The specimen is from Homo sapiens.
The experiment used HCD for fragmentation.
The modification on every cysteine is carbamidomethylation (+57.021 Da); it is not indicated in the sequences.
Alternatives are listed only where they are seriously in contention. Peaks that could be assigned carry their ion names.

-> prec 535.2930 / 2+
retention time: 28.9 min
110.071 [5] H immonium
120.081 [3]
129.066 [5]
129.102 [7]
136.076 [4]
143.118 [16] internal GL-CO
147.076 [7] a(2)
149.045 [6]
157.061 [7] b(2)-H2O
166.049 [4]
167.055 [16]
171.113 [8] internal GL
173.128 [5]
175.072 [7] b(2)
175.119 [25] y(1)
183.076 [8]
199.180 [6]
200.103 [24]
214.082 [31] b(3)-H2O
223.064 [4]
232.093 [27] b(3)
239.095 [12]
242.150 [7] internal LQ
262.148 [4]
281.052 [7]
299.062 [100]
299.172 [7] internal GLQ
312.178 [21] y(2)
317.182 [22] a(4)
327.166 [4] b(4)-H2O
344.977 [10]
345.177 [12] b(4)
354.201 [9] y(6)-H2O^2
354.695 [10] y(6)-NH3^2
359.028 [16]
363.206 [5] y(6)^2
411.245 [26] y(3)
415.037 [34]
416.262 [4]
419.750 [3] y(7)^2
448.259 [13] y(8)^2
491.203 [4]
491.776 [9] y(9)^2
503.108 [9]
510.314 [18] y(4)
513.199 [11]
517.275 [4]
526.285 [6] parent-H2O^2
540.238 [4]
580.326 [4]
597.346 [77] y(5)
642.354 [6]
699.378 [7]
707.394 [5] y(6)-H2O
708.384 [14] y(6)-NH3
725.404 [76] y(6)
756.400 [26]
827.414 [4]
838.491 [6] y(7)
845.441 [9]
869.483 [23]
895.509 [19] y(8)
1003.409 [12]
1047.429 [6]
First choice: SSGLQSVVHR
Confidence: 0.99
Calculated mass: 1068.5676 Da
Mass error: +3.6 ppm
Matched intensity: 55%
Organism: Homo sapiens
Observed mass: 1068.571 Da